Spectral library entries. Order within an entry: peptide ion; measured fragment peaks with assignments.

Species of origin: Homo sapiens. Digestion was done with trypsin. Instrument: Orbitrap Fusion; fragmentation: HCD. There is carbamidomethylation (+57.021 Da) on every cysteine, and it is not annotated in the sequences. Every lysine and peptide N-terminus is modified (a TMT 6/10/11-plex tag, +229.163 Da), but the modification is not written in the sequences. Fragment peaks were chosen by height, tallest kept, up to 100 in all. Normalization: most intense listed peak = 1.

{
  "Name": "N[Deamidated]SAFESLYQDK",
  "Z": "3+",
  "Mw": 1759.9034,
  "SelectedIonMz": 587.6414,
  "peak_list": [[120.080, 0.39, "imm(F)"], [136.075, 1.00, "imm(Y)"], [147.043, 0.04], [159.092, 0.07], [173.129, 0.03, "internal-SL-CO"], [173.148, 0.04], [175.119, 0.05], [175.156, 0.03], [181.060, 0.07], [181.097, 0.07], [188.160, 0.06], [199.071, 0.07], [201.122, 0.05, "internal-SL"], [213.087, 0.04], [215.141, 0.03], [226.271, 0.24], [227.066, 0.04], [230.170, 0.65, "whole tag"], [243.132, 0.06], [248.181, 0.10], [259.039, 0.03], [292.128, 0.05, "internal-YQ"], [301.177, 0.05, "y3-H2O(2+)"], [315.256, 0.04], [343.255, 0.05], [344.206, 0.03], [345.196, 0.38, "b1"], [358.229, 0.05], [374.064, 0.08], [375.271, 0.04], [376.275, 0.88, "y1"], [424.693, 0.04], [432.229, 0.08, "b2"], [441.142, 0.04], [459.154, 0.10], [461.264, 0.03], [473.326, 0.04], [476.304, 0.06], [477.320, 0.03], [485.256, 0.04, "b3-H2O"], [487.149, 0.09], [489.270, 0.10], [489.360, 0.20], [491.302, 0.54, "y2"], [503.266, 0.41, "b3"], [505.320, 0.04], [555.833, 0.03], [556.330, 0.03], [560.398, 0.26], [563.300, 0.03], [574.323, 0.08], [601.346, 0.04, "y3-H2O"], [602.336, 0.21, "y3-NH3"], [619.359, 0.38, "y3"], [622.343, 0.09, "a4"], [650.333, 0.35, "b4"], [689.441, 0.11], [718.426, 0.05], [751.385, 0.09, "a5"], [779.374, 0.28, "b5"], [782.426, 0.25, "y4"], [784.441, 0.04], [831.520, 0.03], [838.414, 0.08, "a6"], [848.400, 0.38, "b6-H2O"], [866.409, 0.41, "b6"], [867.400, 0.14], [951.493, 0.06, "a7"], [979.490, 0.09, "b7"], [1016.619, 0.04], [1017.618, 0.05]]
}
ID confidence: 0.99

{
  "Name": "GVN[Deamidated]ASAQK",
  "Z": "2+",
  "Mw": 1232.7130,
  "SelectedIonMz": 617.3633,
  "peak_list": [[136.076, 0.03], [156.122, 0.02], [157.133, 0.02], [158.092, 0.10], [172.109, 0.02], [173.150, 0.05], [175.118, 0.11], [175.156, 0.05], [176.160, 0.07], [186.153, 0.06], [188.160, 0.10], [215.114, 0.02], [226.251, 0.04], [226.283, 0.08], [229.166, 0.02], [230.170, 0.93, "whole tag"], [248.181, 0.02], [259.197, 0.04, "a1"], [272.134, 0.03], [287.191, 0.20, "b1"], [317.205, 0.02], [358.266, 0.19, "a2"], [365.239, 0.05], [376.275, 0.23, "y1"], [386.259, 0.16, "b2"], [393.234, 0.06], [403.285, 0.05], [404.269, 0.13], [429.303, 0.06], [463.307, 0.07], [464.271, 0.06], [487.309, 0.04, "y2-NH3"], [500.287, 0.04], [501.286, 1.00, "b3"], [504.338, 0.09, "y2"], [518.265, 0.03], [519.261, 0.02], [538.805, 0.02], [572.324, 0.09, "b4"], [575.376, 0.08, "y3"], [577.315, 0.02], [578.320, 0.02], [585.334, 0.03], [596.302, 0.02], [606.322, 0.02], [608.351, 0.05, "prec-H2O(2+)"], [608.842, 0.02, "prec-NH3(2+)"], [610.094, 0.04], [610.349, 0.03], [628.341, 0.03], [631.351, 0.02], [659.359, 0.06, "b5"], [662.401, 0.12, "y4"], [675.385, 0.07], [676.397, 0.02], [691.340, 0.03], [697.358, 0.02], [702.401, 0.03, "a6"], [703.360, 0.02], [714.368, 0.05], [716.408, 0.03, "y5-NH3"], [730.395, 0.08, "b6"], [732.441, 0.02], [733.440, 0.61, "y5"], [755.085, 0.03], [759.413, 0.02], [760.739, 0.03], [761.086, 0.05], [761.418, 0.03], [761.762, 0.04], [768.361, 0.02], [769.362, 0.04], [785.396, 0.02], [786.410, 0.08], [802.463, 0.03], [830.452, 0.03, "y6-H2O"], [831.445, 0.03, "y6-NH3"], [839.405, 0.04], [840.409, 0.07], [848.466, 0.24, "y6"], [856.443, 0.02], [857.448, 0.06], [858.453, 0.07, "b7"], [876.470, 0.06], [944.497, 0.02], [947.540, 0.04, "y7"], [1001.504, 0.02], [1003.462, 0.04], [1004.552, 0.09], [1010.493, 0.03], [1058.545, 0.06], [1060.536, 0.05], [1061.586, 0.03], [1062.050, 0.03], [1062.569, 0.02], [1074.494, 0.09], [1075.533, 0.26], [1076.577, 0.39], [1078.560, 0.27], [1079.598, 0.18]]
}
ID confidence: 0.99

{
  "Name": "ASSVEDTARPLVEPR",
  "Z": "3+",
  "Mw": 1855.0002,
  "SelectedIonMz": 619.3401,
  "peak_list": [[136.075, 0.02], [140.081, 0.04], [157.108, 0.02, "y1-H2O"], [158.093, 0.06, "y1-NH3"], [173.149, 0.01], [175.118, 0.29, "y1"], [183.148, 0.03, "internal-PL-CO"], [186.125, 0.01], [186.152, 0.02], [188.159, 0.02], [211.119, 0.03], [211.144, 0.05, "internal-PL"], [212.141, 0.03], [226.258, 0.08], [226.289, 0.04], [230.144, 0.02], [230.170, 0.19, "whole tag"], [248.178, 0.07], [254.161, 0.03, "y2-H2O"], [255.143, 0.14, "y2-NH3"], [272.171, 1.00, "y2"], [273.212, 0.05, "a1"], [301.206, 0.07, "b1"], [310.211, 0.02, "internal-PLV"], [329.194, 0.02, "internal-TAR"], [355.712, 0.03, "y6(2+)"], [376.276, 0.02], [388.238, 0.03, "b2"], [439.254, 0.02, "internal-PLVE"], [447.274, 0.01, "a3"], [451.226, 0.02], [457.266, 0.02], [475.270, 0.09, "b3"], [490.289, 0.02], [497.794, 0.02], [500.282, 0.03, "y4"], [519.803, 0.14, "y9(2+)"], [527.333, 0.02], [546.347, 0.03, "a4"], [555.334, 0.04], [559.800, 0.03], [573.800, 0.08, "b9(2+)"], [574.339, 0.14, "b4"], [577.316, 0.04, "y10(2+)"], [582.857, 0.07], [588.859, 0.05], [591.334, 0.03], [610.375, 0.01], [613.362, 0.03, "y5"], [613.670, 0.02], [613.801, 0.02], [638.396, 0.02], [664.869, 0.05], [675.374, 0.02], [678.868, 0.06, "b11(2+)"], [703.379, 0.08, "b5"], [704.392, 0.02], [710.417, 0.27, "y6"], [714.403, 0.09], [720.408, 0.03], [727.909, 0.02], [728.402, 0.06, "b12(2+)"], [739.443, 0.04], [740.436, 0.02], [746.432, 0.02], [756.918, 0.01], [767.441, 0.06], [769.935, 0.01], [771.418, 0.02], [778.414, 0.03], [778.925, 0.24], [783.913, 0.02, "b13-H2O(2+)"], [792.924, 0.21, "b13(2+)"], [813.917, 0.02], [818.406, 0.21, "b6"], [841.430, 0.02], [841.955, 0.02], [849.458, 0.09], [849.947, 0.07], [850.449, 0.10], [882.478, 0.02], [919.448, 0.03, "b7"], [920.492, 0.02], [1007.549, 0.03], [1009.595, 0.02], [1021.573, 0.02, "y9-NH3"], [1079.630, 0.01], [1082.614, 0.03], [1129.562, 0.03, "b9-NH3"], [1256.655, 0.02], [1265.628, 0.02], [1284.640, 0.02], [1398.718, 0.02], [1399.712, 0.03], [1401.760, 0.02], [1402.728, 0.03], [1426.724, 0.02], [1427.707, 0.03], [1429.711, 0.04], [1903.250, 0.01]]
}
ID confidence: 0.99

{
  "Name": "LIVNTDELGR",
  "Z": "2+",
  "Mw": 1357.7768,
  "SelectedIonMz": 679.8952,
  "peak_list": [[120.080, 0.09], [136.075, 0.11], [158.092, 0.13, "y1-NH3"], [159.091, 0.02], [169.097, 0.03], [171.112, 0.02], [172.108, 0.03], [173.128, 0.03], [173.149, 0.05], [175.118, 0.40, "y1"], [175.156, 0.05], [183.112, 0.03], [186.153, 0.05], [188.159, 0.07], [197.128, 0.03], [198.087, 0.05], [199.070, 0.02], [201.123, 0.03], [213.086, 0.02], [215.113, 0.08, "y2-NH3"], [216.098, 0.04], [217.081, 0.05], [221.091, 0.04], [226.118, 0.02], [226.271, 0.07], [230.170, 1.00, "whole tag"], [232.140, 0.05, "y2"], [245.077, 0.03], [248.180, 0.15], [273.118, 0.02], [273.213, 0.03], [288.202, 0.08], [292.127, 0.07], [315.258, 0.18, "a1"], [328.198, 0.04, "y3-NH3"], [343.253, 0.32, "b1"], [345.222, 0.11, "y3"], [349.242, 0.04], [376.275, 0.26], [377.235, 0.03], [386.258, 0.03], [428.342, 0.04, "a2"], [430.282, 0.03], [456.256, 0.03, "y4-H2O"], [456.336, 0.22, "b2"], [458.284, 0.05], [459.308, 0.03], [460.164, 0.03, "internal-NTDE"], [471.310, 0.03], [473.325, 0.03], [474.266, 0.30, "y4"], [491.304, 0.02], [512.812, 0.03], [523.347, 0.02], [529.316, 0.10], [551.326, 0.04], [555.405, 0.15, "b3"], [589.291, 0.03, "y5"], [601.361, 0.03], [614.375, 0.06], [619.360, 0.03], [628.387, 0.09], [630.316, 0.03], [647.884, 0.06], [657.884, 0.02], [665.381, 0.03], [669.449, 0.09, "b4"], [671.389, 0.03], [690.339, 0.04, "y6"], [695.371, 0.03], [702.390, 0.05], [717.388, 0.03], [727.453, 0.03], [732.450, 0.06], [741.470, 0.04], [770.499, 0.02, "b5"], [773.429, 0.03], [784.468, 0.04], [787.350, 0.03, "y7-NH3"], [804.385, 0.08, "y7"], [805.377, 0.03], [831.493, 0.03], [844.466, 0.03], [867.505, 0.03, "b6-H2O"], [885.524, 0.21, "b6"], [902.545, 0.03], [903.449, 0.15, "y8"], [983.527, 0.04], [984.540, 0.04], [986.570, 0.03, "a7"], [1014.560, 0.12, "b7"], [1015.590, 0.05], [1016.535, 0.19, "y9"], [1129.620, 0.09], [1183.635, 0.04], [1184.646, 0.06], [1186.630, 0.05], [1200.658, 0.14], [1201.656, 0.32], [1202.659, 0.33]]
}
ID confidence: 0.99

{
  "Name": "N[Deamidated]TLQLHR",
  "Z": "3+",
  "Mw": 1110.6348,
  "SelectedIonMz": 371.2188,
  "peak_list": [[138.066, 0.02], [155.093, 0.04], [156.076, 0.05], [156.593, 0.12, "y2(2+)"], [157.108, 0.03, "y1-H2O"], [158.093, 0.07, "y1-NH3"], [158.735, 0.01], [166.061, 0.03], [168.664, 0.01], [173.150, 0.02], [175.119, 0.57, "y1"], [176.160, 0.02], [180.088, 0.02], [182.042, 0.02], [188.159, 0.02], [197.128, 0.03], [200.623, 0.03], [209.629, 0.05], [213.134, 0.04, "y3(2+)"], [214.156, 0.02], [223.133, 0.03], [223.156, 0.02, "internal-LH-CO"], [226.270, 0.10], [230.170, 0.18, "whole tag"], [234.126, 0.02], [243.168, 0.03], [247.197, 0.05], [248.180, 0.07], [251.150, 0.08, "internal-LH"], [252.145, 0.08], [257.166, 0.03], [268.157, 0.02], [268.651, 0.05, "y4-NH3(2+)"], [273.211, 0.06], [275.123, 0.01], [277.141, 0.03], [278.126, 0.03], [282.635, 0.02], [294.167, 0.05, "y2-H2O"], [295.150, 0.13, "y2-NH3"], [299.191, 0.04], [312.178, 0.33, "y2"], [334.187, 0.03], [343.705, 0.02], [344.194, 0.03], [345.196, 0.70, "b1"], [361.198, 0.02], [362.180, 0.05], [365.234, 0.01], [374.225, 0.02], [379.210, 0.03, "internal-QLH"], [402.212, 0.12], [403.224, 0.02], [408.232, 0.04, "y3-NH3"], [418.249, 0.08, "a2"], [425.261, 0.35, "y3"], [427.205, 0.02], [428.233, 0.13, "b2-H2O"], [435.244, 0.03], [445.242, 0.05], [446.244, 1.00, "b2"], [476.261, 0.02], [513.318, 0.02], [518.285, 0.02], [519.267, 0.05], [531.334, 0.17, "a3"], [535.310, 0.04, "y4-H2O"], [536.294, 0.26, "y4-NH3"], [541.318, 0.02, "b3-H2O"], [553.320, 0.19, "y4"], [559.329, 0.20, "b3"], [564.290, 0.03], [576.356, 0.05], [577.352, 0.02], [659.390, 0.02, "a4"], [666.399, 0.02, "y5"], [687.388, 0.07, "b4"]]
}
ID confidence: 0.99